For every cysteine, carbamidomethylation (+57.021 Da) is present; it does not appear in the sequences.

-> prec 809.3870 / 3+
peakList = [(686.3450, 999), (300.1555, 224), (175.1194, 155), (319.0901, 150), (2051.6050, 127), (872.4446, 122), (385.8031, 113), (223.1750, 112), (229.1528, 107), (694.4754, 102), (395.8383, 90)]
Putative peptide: LADMPSIYWSLNYWPVEADR - 60%
Neutral mass: 2425.139 Da
Interpreted peaks: y1 175.1194 | b3 300.1555 | y6 686.3450

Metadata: The biological source of the sample is Nitrososphaera viennensis EN76. Sample conditions: strain: EN76; material: cells; treatment: copper limitation (TETA chelator); time: 13 days; extract: TRIzol protein extract. The digesting enzyme was trypsin. The spectra were recorded on Q Exactive Plus. Note that fragments of known charge are reported as if singly charged.